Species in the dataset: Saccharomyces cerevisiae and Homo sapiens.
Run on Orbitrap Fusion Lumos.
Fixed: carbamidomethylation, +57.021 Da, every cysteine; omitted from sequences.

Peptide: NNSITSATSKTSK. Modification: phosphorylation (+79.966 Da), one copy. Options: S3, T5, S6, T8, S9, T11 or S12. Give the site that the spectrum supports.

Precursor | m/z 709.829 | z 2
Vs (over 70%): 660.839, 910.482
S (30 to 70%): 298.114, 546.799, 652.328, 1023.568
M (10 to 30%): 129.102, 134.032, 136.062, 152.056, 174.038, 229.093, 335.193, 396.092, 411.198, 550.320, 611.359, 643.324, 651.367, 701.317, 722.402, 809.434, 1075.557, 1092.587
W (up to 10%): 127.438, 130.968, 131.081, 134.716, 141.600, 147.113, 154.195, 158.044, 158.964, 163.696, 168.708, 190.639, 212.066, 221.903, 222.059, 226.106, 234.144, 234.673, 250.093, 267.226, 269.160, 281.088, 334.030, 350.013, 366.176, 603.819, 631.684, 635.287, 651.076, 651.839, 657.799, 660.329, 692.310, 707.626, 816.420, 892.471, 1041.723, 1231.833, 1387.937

The evidence from b3 at 396.092, y9 at 910.482 and y10 at 1023.568 fits S3 and not T5. With the modification on S3 there is a fit to y8 at 809.434, y9 at 910.482 and y10 at 1023.568; with it on S6 there is not. y8 at 809.434, y9 at 910.482 and y10 at 1023.568: consistent with S3, not with T8. The modification is assigned to S3: NNS[+79.9663]ITSATSKTSK.

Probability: 99%
Marked peaks: [(129.102, "y1-H2O"), (147.113, "y1"), (212.066, "b2-NH3"), (229.093, "b2"), (234.144, "y2"), (281.088, "internal-S[+79.9663]I"), (298.114, "b3-H3PO4"), (335.193, "y3"), (396.092, "b3"), (411.198, "b4-H3PO4"), (546.799, "y11-H3PO4 2+"), (550.320, "y5"), (603.819, "y12-H3PO4 2+"), (651.367, "y6"), (660.839, "p-H3PO4 2+"), (701.317, "p-NH3 2+"), (722.402, "y7"), (809.434, "y8"), (892.471, "y9-H2O"), (910.482, "y9"), (1023.568, "y10"), (1092.587, "y11-H3PO4")]